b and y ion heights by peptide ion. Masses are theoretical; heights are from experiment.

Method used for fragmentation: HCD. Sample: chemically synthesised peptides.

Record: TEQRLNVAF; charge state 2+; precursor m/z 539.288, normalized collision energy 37
(166.086 m/z, 0.690) <y(1)>
(231.098 m/z, 0.150) <b(2)>
(237.123 m/z, 0.200) <y(2)>
(314.674 m/z, 0.010) <b(5)^2+>
(371.696 m/z, 0.200) <b(6)^2+>
(421.230 m/z, 0.050) <b(7)^2+>
(515.257 m/z, 0.130) <b(4)>
(628.341 m/z, 0.110) <b(5)>
(719.420 m/z, 0.030) <y(6)>
(742.384 m/z, 1.000) <b(6)>
(841.453 m/z, 0.300) <b(7)>
(847.478 m/z, 0.150) <y(7)>
(912.490 m/z, 0.150) <b(8)>
(976.521 m/z, 0.020) <y(8)>

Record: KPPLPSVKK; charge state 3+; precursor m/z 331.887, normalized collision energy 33
(147.113 m/z, 0.647) <y(1)>
(226.155 m/z, 0.471) <b(2)>
(275.208 m/z, 0.735) <y(2)>
(279.684 m/z, 0.176) <y(5)^2+>
(323.208 m/z, 0.353) <b(3)>
(374.276 m/z, 0.206) <y(3)>
(384.753 m/z, 0.029) <y(7)^2+>
(433.279 m/z, 0.088) <y(8)^2+>
(436.292 m/z, 0.294) <b(4)>
(461.308 m/z, 0.441) <y(4)>
(558.361 m/z, 1.000) <y(5)>
(671.445 m/z, 0.118) <y(6)>
(719.445 m/z, 0.029) <b(7)>
(768.498 m/z, 0.147) <y(7)>

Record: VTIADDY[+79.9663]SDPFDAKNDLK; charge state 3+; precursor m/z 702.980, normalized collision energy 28
(147.113 m/z, 0.240) <y(1)>
(201.123 m/z, 0.460) <b(2)>
(260.197 m/z, 0.430) <y(2)>
(314.207 m/z, 0.050) <b(3)>
(489.267 m/z, 0.070) <y(4)>
(524.277 m/z, 0.370) <y(9)^2+>
(617.362 m/z, 0.060) <y(5)>
(688.399 m/z, 0.190) <y(6)>
(746.821 m/z, 0.110) <y(12)^2+>
(803.426 m/z, 0.120) <y(7)>
(804.335 m/z, 0.230) <y(13)^2+>
(861.848 m/z, 0.580) <y(14)^2+>
(897.367 m/z, 1.000) <y(15)^2+>
(953.909 m/z, 0.300) <y(16)^2+>
(1004.433 m/z, 0.060) <y(17)^2+>
(1047.547 m/z, 0.630) <y(9)>
(1060.387 m/z, 0.050) <b(9)>
(1249.606 m/z, 0.050) <y(11)>